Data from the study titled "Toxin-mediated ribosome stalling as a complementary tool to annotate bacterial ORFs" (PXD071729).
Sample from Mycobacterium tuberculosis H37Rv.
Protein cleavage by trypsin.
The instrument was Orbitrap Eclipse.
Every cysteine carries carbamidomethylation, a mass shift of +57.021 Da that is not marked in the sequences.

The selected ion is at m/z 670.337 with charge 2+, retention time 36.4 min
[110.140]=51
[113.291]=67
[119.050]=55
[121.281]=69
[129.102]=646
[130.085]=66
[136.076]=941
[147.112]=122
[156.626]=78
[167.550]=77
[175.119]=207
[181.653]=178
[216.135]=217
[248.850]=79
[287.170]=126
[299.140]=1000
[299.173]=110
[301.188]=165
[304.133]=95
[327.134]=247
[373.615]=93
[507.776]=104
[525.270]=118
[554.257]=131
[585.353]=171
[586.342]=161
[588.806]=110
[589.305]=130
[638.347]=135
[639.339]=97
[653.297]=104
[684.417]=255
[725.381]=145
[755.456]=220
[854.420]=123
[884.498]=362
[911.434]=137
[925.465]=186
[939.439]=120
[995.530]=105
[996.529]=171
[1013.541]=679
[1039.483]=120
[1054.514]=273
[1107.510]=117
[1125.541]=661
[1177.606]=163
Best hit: YYEEAVRQPGK [confident, 99%]
PTMs: none
Elemental formula: C60H90N16O19
Matched intensity: 56%
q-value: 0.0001
Protein match: Small ribosomal subunit protein uS4 (rpsD, P9WH35)
Taxon: Mycobacterium tuberculosis
Marked peaks:
m/z 129.102: y1-H2O
m/z 130.085: y1-NH3
m/z 136.076: imm Y
m/z 147.112: y1
m/z 299.140: a2
m/z 301.188: y3
m/z 327.134: b2
m/z 585.353: y5
m/z 588.806: y10++
m/z 589.305: y10++ M+1
m/z 684.417: y6
m/z 755.456: y7
m/z 884.498: y8
m/z 911.434: b7
m/z 995.530: y9-H2O
m/z 1013.541: y9
m/z 1039.483: b8